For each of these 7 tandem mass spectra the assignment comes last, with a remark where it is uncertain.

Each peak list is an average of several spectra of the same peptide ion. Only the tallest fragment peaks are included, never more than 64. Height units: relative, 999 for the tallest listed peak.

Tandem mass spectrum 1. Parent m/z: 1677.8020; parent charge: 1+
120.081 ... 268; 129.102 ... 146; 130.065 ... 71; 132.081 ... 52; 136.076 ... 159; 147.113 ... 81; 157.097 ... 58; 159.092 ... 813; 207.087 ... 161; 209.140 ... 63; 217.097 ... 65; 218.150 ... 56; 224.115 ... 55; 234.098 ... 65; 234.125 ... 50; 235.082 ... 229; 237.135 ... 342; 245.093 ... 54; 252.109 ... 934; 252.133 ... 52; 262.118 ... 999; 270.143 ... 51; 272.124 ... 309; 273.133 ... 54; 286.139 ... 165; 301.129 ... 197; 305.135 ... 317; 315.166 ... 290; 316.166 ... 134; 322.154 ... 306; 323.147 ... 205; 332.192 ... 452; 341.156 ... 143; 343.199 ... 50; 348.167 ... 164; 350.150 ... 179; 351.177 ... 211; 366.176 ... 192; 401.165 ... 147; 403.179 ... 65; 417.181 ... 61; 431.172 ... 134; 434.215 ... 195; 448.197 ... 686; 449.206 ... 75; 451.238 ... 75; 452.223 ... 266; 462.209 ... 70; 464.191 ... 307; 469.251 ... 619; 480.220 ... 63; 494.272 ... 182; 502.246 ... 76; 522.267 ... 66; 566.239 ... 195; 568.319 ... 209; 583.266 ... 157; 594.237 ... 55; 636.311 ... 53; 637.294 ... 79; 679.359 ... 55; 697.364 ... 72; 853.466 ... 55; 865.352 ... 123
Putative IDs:
1. FNWYVDGVEVHNAK | 99%
Ion assignments: y1 (147.113), y2 (218.150), y3 (332.192), y4 (469.251), y5 (568.319), y6 (697.364), b2 (262.118), b3 (448.197), y1-H2O (129.102), y4-H2O (451.238), b7-NH3 (865.352), a2 (234.125), internal VDG (272.124), internal GVE (286.139), internal HNA (323.147), internal EVH-H2O (348.167), internal VHN (351.177), internal EVH (366.176), internal DGVE (401.165), internal NWY (464.191), internal EVHN (480.220), F immonium (120.081), Y immonium (136.076), W immonium (159.092), b3 isotope (449.206)

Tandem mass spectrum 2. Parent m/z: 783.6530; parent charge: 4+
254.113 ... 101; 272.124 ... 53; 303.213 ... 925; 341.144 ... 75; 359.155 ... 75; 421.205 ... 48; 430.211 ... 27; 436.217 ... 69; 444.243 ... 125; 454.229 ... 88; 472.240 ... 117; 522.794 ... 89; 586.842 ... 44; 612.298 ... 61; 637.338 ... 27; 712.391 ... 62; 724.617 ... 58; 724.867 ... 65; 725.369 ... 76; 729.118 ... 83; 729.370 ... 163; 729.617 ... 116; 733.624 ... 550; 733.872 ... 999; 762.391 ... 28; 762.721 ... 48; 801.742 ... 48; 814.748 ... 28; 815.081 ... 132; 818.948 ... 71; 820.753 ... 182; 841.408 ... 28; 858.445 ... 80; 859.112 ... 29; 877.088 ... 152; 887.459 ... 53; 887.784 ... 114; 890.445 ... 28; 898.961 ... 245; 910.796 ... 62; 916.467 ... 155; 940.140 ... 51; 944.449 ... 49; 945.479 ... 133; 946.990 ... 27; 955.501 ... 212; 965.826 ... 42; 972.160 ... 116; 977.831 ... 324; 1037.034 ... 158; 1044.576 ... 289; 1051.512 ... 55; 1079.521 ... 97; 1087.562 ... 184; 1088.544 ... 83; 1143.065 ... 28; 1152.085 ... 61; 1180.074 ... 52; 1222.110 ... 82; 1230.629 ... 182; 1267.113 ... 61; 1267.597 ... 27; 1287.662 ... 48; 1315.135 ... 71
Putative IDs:
1. TVPSSSLGTQTYIC[Carbamidomethyl]NVNHKPSNTKVDKR | 99%
Ion assignments: y2 (303.213), y9 (1044.576), y9²⁺ (522.794), y10²⁺ (586.842), y12²⁺ (712.391), y14²⁺ (818.948), y15²⁺ (898.961), y16²⁺ (955.501), y16³⁺ (637.338), y17²⁺ (1037.034), y18²⁺ (1087.562), y18³⁺ (725.369), y20³⁺ (801.742), y21²⁺ (1230.629), y21³⁺ (820.753), y22³⁺ (858.445), y23³⁺ (887.459), y24³⁺ (916.467), y25³⁺ (945.479), y26³⁺ (977.831), y26⁴⁺ (733.624), b5 (472.240), b8 (729.370), y15-NH3²⁺ (890.445), y16-NH3²⁺ (946.990), y19-NH3²⁺ (1143.065), y21-NH3²⁺ (1222.110), b5-H2O (454.229), a5 (444.243), internal PSS-H2O (254.113), internal PSS (272.124), internal PSSS (359.155), y26⁴⁺ isotope (733.872), y23³⁺ isotope (887.784)

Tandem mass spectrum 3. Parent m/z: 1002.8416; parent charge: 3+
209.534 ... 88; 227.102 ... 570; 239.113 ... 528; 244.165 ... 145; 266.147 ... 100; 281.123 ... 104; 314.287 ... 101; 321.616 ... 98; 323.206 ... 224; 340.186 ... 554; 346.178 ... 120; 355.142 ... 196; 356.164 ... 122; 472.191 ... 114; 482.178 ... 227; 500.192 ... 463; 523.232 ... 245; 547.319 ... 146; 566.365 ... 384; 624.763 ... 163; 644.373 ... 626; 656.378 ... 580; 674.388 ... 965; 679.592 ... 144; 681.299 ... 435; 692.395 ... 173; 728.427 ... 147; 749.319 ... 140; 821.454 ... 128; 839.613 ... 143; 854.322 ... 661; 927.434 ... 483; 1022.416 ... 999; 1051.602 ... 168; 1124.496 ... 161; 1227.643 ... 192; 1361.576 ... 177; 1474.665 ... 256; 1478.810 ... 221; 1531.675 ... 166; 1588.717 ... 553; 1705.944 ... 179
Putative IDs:
1. THTC[Carbamidomethyl]PPC[Carbamidomethyl]PAPELLGGPSVFLFPPK[Hex]PK | 85%
Ion assignments: y2 (244.165), y5 (728.427), b2 (239.113), b4 (500.192), b7 (854.322), b9 (1022.416), b11²⁺ (624.763), b12 (1361.576), b12²⁺ (681.299), b13 (1474.665), b14 (1531.675), b15 (1588.717), b4-H2O (482.178), b18-H2O²⁺ (927.434), a4 (472.191), internal PE (227.102), internal PAP (266.147), internal PEL (340.186), internal C[Carbamidomethyl]PP (355.142), internal PPC[Carbamidomethyl]PA (523.232)

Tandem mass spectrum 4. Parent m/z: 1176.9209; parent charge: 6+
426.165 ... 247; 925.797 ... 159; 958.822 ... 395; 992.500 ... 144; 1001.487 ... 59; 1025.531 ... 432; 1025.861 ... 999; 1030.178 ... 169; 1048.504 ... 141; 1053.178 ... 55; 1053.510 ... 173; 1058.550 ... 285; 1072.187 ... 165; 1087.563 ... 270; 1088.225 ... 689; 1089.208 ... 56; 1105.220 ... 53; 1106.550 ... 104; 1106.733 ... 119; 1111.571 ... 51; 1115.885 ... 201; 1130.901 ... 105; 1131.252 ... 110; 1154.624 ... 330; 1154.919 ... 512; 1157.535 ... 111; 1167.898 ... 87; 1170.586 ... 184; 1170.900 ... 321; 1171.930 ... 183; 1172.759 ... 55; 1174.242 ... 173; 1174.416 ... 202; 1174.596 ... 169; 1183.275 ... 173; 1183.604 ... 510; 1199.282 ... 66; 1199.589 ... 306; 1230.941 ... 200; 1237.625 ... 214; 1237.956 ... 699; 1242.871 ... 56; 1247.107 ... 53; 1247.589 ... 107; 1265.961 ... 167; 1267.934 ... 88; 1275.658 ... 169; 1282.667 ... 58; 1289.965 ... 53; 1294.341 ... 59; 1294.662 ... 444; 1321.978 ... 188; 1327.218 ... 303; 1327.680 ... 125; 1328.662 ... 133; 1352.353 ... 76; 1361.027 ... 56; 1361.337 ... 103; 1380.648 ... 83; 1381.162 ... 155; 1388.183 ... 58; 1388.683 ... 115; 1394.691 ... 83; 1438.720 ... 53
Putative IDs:
1. DYFPEPVTVSWNSGALTSGVHTFPAVLQSSGLYSLSSVVTVPSSSLGTQTYIC[Carbamidomethyl]NVNHKPSN[Deamidated]TKVDK | 20%
2. DYFPEPVTVSWN[Deamidated]SGALTSGVHTFPAVLQSSGLYSLSSVVTVPSSSLGTQTYIC[Carbamidomethyl]NVNHKPSNTKVDK | 15%
3. DYFPEPVTVSWNSGALTSGVHTFPAVLQSSGLYSLSSVVTVPSSSLGTQ[Deamidated]TYIC[Carbamidomethyl]NVNHKPSNTKVDK | 5%
4. DYFPEPVTVSWNSGALTSGVHTFPAVLQSSGLYSLSSVVTVPSSSLGTQTYIC[Carbamidomethyl]N[Deamidated]VNHKPSNTKVDK | 5%
The peaks do not settle the modification site.
Ion assignments (first sequence): y10 (1154.624), y25²⁺ (1388.683), y28³⁺ (1025.861), y33³⁺ (1183.604), y34³⁺ (1237.956), y35³⁺ (1275.658), y36³⁺ (1294.662), b3 (426.165), b9 (1048.504), b23²⁺ (1247.107), b26²⁺ (1380.648), y17-NH3²⁺ (1001.487), b23²⁺ isotope (1247.589), b26²⁺ isotope (1381.162)

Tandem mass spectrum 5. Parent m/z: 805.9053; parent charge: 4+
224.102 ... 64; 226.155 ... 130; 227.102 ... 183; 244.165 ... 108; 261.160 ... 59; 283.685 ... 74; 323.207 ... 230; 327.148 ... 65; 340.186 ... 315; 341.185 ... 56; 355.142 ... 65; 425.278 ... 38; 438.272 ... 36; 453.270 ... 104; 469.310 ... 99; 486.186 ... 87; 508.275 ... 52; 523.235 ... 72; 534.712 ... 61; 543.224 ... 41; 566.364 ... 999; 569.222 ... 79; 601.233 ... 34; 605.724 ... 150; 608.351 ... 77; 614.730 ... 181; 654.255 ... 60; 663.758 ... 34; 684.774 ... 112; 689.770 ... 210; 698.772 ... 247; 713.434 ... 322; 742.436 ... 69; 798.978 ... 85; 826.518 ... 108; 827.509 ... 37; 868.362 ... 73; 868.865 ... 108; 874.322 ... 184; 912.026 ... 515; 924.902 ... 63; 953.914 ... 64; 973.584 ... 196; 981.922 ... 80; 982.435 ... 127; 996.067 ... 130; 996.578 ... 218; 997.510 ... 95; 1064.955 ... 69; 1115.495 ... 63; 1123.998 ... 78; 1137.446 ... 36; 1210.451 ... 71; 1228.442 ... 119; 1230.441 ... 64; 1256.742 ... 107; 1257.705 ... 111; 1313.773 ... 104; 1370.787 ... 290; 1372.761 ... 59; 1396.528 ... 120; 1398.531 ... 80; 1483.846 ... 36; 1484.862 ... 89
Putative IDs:
1. SC[Carbamidomethyl]DKTHTCPPCPAPELLGGPSVFLFPPKPK | 90%
Ion assignments: y2 (244.165), y4 (469.310), y5 (566.364), y5²⁺ (283.685), y6 (713.434), y7 (826.518), y8 (973.584), y11 (1256.742), y12 (1313.773), y13 (1370.787), y14 (1483.846), y14²⁺ (742.436), y15²⁺ (798.978), y17²⁺ (912.026), y17³⁺ (608.351), y19²⁺ (996.067), y2-H2O (226.155), b22-H2O²⁺ (1115.495), internal PE (227.102), internal FL (261.160), internal PPK (323.207), internal PEL (340.186), internal GPSV (341.185), internal PELL (453.270), internal PAPEL (508.275), y7 isotope (827.509), y19²⁺ isotope (996.578)

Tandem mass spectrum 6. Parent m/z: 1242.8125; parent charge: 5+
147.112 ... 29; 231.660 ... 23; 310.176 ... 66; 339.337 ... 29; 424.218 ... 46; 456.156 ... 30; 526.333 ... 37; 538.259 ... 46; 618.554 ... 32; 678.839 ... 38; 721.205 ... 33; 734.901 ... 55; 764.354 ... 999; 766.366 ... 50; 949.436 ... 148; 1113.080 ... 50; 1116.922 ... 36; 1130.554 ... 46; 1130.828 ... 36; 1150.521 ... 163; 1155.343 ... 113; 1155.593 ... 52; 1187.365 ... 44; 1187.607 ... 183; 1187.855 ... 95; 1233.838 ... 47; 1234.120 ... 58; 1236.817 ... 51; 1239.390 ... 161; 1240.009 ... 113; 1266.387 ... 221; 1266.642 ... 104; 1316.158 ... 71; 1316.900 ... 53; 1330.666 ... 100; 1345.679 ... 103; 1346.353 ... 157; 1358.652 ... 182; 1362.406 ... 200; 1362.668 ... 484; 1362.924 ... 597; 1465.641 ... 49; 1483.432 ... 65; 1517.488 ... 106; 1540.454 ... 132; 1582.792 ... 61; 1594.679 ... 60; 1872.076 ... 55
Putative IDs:
1. AKGQPREPQVYTLPPSREEMTKNQVSLTC[Carbamidomethyl]LVKGFYPSDIAVEWESNGQPENNYK | 60%
Ion assignments: y1 (147.112), y2 (310.176), y3 (424.218), y4 (538.259), y6 (764.354), y8 (949.436), y10 (1150.521), y12 (1465.641), y13 (1594.679), b13²⁺ (734.901), parent-NH3⁵⁺ (1239.390)

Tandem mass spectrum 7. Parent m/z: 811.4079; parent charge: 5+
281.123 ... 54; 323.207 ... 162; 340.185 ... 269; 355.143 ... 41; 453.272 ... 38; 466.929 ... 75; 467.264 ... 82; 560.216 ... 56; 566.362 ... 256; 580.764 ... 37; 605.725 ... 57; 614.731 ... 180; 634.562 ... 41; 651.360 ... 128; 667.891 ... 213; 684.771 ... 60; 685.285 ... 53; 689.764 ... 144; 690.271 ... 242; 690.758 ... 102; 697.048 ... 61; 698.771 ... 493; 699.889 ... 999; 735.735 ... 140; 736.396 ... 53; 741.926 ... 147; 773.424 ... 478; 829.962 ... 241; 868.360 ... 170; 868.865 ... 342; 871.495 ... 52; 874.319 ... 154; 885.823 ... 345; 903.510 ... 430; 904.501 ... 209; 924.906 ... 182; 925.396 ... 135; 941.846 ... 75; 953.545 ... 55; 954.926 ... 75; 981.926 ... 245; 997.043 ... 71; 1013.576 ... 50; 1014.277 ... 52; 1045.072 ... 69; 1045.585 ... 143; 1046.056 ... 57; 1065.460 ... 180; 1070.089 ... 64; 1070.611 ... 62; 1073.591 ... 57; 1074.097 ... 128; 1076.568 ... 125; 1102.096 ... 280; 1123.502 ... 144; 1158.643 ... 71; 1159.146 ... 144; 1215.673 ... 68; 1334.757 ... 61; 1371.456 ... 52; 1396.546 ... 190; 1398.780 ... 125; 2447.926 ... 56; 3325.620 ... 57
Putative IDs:
1. SCDKTHTCPPC[Carbamidomethyl]PAPELLGGPSVFLFPPKPKDTLM[Oxidation]ISR | 90%
Ion assignments: y6 (736.396), y9 (1076.568), y11²⁺ (651.360), y12 (1398.780), y12²⁺ (699.889), y12³⁺ (466.929), y13²⁺ (773.424), y14²⁺ (829.962), y15²⁺ (903.510), y18²⁺ (1045.072), y18³⁺ (697.048), y19²⁺ (1073.591), y20²⁺ (1102.096), y21²⁺ (1158.643), y24³⁺ (885.823), y26³⁺ (941.846), y12-CH4SO (1334.757), y12-CH4SO²⁺ (667.891), y15-CH4SO²⁺ (871.495), y20-CH4SO²⁺ (1070.089), b13-H2O²⁺ (690.758), internal PPK (323.207), internal PEL (340.185), internal PPC[Carbamidomethyl] (355.143), internal PELL (453.272), y12³⁺ isotope (467.264), y18²⁺ isotope (1045.585), y19²⁺ isotope (1074.097), y21²⁺ isotope (1159.146)

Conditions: Fragmentation | HCD.